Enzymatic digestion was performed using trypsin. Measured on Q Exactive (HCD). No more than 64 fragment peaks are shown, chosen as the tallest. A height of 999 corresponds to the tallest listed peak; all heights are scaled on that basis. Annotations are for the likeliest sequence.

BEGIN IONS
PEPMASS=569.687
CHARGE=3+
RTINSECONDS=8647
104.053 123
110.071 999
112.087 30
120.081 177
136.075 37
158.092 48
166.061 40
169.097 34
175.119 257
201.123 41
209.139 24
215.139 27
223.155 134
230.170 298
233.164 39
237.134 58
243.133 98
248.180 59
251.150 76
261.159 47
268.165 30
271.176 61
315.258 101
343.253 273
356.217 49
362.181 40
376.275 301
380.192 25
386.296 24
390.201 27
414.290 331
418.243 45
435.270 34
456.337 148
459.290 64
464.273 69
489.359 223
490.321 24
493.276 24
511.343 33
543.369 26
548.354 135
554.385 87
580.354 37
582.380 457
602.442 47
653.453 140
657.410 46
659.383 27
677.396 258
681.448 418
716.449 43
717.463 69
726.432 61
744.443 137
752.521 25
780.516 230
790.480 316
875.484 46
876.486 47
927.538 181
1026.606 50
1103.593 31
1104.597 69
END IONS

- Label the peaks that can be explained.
  y1 +R at 175.119, y3 +FL at 435.270, y4 +L at 548.354, y5 +E at 677.396, y6 +I at 790.480, y7 +H at 927.538, y7²⁺ at 464.273, y8 +V at 1026.606, b1 +[TMT6plex]-I at 343.253, b2 +A at 414.290, b3 +P at 511.343, b4 +A at 582.380, b5 +V at 681.448, b6 +V at 780.516, b7²⁺ +H at 459.290, b9²⁺ +IE at 580.354, y1-NH3 at 158.092, y2-NH3 at 271.176, y3-NH3 at 418.243, y5-H2O at 659.383, a1 at 315.258, a2 at 386.296, a4 at 554.385, a5 at 653.453, a6 at 752.521, internal AP at 169.097, internal VH-CO at 209.139, internal IE-CO at 215.139, internal HI-CO at 223.155, internal LF-CO at 233.164, internal VH at 237.134, internal IE at 243.133, internal HI at 251.150, internal LF at 261.159, internal PAV at 268.165, internal IEL at 356.217, internal HIE-H2O at 362.181, internal HIE at 380.192, internal ELF at 390.201, internal HIEL at 493.276, imm(H) at 110.071, imm(R-NH3) at 112.087, imm(F) at 120.081, whole tag at 230.170

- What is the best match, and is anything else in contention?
  [TMT6plex]-IAPAVVHIELFLR
ID confidence: confident

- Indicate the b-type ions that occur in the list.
  b1, b2, b3, b4, b5, b6, b7 and b9.

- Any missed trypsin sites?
  No missed sites.